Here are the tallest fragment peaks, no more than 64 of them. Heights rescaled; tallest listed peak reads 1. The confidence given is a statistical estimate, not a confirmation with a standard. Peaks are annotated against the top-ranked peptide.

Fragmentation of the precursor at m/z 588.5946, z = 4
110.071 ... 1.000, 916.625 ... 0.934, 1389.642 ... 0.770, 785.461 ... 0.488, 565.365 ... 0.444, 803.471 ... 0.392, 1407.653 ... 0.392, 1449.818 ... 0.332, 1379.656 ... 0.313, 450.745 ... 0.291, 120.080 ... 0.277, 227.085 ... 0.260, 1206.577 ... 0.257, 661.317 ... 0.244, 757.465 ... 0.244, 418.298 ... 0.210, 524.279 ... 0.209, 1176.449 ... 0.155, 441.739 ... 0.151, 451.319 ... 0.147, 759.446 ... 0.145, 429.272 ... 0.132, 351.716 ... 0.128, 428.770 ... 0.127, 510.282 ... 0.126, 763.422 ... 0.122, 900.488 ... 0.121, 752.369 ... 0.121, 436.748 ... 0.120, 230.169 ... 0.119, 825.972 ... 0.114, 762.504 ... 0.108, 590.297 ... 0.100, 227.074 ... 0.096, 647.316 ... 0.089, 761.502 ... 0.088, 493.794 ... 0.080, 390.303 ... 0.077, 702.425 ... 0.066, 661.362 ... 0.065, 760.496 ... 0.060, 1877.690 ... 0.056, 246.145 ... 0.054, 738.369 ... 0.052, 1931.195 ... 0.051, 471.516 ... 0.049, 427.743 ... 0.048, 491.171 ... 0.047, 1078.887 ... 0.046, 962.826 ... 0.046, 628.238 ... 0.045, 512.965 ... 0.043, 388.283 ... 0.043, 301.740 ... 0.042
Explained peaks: 110.071 (immonium H) | 916.625 (y5) | 785.461 (b4-H2O) | 565.365 (b2) | 803.471 (b4) | 1449.818 (y10) | 120.080 (immonium F) | 418.298 (b1) | 451.319 (y1) | 351.716 (b3^2+) | 390.303 (a1) | 702.425 (b3)
Candidates, best first:
1. (+304.21)-IFHTVTTTDDPVIRK(+304.21) (almost certain)
Mods: a TMTpro tag on the N-terminus and a TMTpro tag on K15
Elemental formula: C94[13C]14H177N23[15N]4O30
Theoretical neutral mass: 2350.3506 Da
Share of listed intensity explained: 43%
Cleavages seen: 7 of 14
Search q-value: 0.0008
Precursor neutral mass: 2350.349 Da

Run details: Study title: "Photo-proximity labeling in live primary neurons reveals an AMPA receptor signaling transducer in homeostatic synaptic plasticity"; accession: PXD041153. The sample material stems from Rattus norvegicus. Photo-proximity labeling with antibody-conjugated flavin photocatalysts was used in live primary rat neurons to biotinylate and recover proteins near the GluA1 subunit of AMPA receptors. Enriched proteins were quantified by TMT multiplexed proteomics to find interactors, leading to a calcium sensor involved in homeostatic plasticity. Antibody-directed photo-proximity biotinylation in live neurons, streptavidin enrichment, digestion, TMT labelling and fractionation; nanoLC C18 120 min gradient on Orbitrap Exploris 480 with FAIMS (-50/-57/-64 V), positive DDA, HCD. Sample conditions: material: primary neurons. Digestion: trypsin. Analysis was carried out on Orbitrap Exploris 480. Fragment peaks have been charge-reduced to 1+ wherever their charge could be determined.